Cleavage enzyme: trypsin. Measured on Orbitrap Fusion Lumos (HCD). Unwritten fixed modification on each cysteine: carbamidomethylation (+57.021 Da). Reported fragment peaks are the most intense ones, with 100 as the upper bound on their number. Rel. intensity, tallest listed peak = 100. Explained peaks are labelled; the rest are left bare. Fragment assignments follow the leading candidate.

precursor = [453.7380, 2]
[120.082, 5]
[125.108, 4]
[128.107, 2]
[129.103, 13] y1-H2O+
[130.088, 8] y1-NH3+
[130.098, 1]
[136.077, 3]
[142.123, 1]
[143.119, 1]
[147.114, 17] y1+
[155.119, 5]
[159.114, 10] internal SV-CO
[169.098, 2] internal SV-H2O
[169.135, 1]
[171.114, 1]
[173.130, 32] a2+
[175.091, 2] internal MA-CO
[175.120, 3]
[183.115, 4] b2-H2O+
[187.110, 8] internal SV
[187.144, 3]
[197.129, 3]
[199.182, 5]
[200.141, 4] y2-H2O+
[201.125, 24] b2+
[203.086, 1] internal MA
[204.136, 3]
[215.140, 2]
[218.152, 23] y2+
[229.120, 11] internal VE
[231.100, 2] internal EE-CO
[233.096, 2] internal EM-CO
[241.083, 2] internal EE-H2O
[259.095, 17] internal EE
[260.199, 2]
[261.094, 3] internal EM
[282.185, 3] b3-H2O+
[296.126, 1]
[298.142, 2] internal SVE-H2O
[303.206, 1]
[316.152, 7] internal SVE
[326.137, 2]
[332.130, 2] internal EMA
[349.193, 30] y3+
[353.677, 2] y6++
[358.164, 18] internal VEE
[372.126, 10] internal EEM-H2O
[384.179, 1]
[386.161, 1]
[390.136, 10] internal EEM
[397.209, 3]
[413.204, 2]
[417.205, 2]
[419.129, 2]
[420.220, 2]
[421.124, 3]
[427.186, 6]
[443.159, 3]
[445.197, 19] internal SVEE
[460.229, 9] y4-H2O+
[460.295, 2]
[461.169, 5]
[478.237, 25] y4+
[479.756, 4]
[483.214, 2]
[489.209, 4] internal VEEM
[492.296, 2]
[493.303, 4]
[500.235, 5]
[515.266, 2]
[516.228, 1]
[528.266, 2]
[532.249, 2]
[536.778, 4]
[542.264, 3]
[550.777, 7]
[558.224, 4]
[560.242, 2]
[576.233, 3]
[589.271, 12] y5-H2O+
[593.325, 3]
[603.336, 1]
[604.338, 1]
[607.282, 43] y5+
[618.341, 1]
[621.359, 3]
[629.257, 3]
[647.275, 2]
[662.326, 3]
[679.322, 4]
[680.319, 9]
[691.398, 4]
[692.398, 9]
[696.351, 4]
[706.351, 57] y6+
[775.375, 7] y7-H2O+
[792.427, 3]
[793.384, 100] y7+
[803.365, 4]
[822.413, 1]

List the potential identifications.
1. LSVEEMAK	firm, 99%

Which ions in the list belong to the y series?
y1, y2, y3, y4, y5, y6 and y7.

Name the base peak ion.
The peak at m/z 793.384 is the ion y7+, which here means the last 7 residues (SVEEMAK), charge 1+.

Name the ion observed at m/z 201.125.
The peak at m/z 201.125 comes from b2+, that is, the first 2 residues (LS), charge 1+.